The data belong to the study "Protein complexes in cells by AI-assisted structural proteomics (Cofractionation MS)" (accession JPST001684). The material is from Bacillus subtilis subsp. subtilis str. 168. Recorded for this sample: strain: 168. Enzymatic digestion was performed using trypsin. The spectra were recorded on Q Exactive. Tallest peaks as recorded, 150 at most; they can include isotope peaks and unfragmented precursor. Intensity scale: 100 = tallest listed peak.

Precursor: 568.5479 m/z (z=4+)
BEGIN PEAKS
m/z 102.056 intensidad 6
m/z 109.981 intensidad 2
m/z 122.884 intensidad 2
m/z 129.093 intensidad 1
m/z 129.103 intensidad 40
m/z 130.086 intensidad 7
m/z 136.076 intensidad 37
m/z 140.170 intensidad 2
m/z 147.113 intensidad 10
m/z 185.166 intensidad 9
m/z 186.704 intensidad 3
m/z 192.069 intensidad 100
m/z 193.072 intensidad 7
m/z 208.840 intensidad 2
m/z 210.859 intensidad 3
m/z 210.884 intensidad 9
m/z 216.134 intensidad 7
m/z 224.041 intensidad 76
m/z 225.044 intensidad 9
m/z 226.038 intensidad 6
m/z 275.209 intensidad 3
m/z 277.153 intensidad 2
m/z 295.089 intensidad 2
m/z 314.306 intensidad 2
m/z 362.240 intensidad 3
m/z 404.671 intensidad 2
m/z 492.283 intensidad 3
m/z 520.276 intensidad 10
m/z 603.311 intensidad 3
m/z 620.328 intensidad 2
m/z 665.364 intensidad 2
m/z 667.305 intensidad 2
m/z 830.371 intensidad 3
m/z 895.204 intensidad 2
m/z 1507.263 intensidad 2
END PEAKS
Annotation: y1 +K (147.11), y2 +K (275.21), y3 +S (362.24), y5 +EE (620.33), b4 (520.28), b5 +M[+15.9949] (667.31), b6 +Y (830.37), y1-18 (129.10), y1-17 (130.09), y5-17 (603.31), a4 (492.28), Imm-E (102.06), Imm-Y (136.08)
Best match: KYEVM[+15.9949]YIIRPNIDEESKK
Conf.: probable
Modified residues: oxidation on M5
Molecular formula: C101H163N25O32S
Calculated mass: 2270.1617 Da
Error: +0.4 ppm
Share of listed intensity explained: 34%
Bonds covered: 7 of 17
Protein's organism: Bacillus subtilis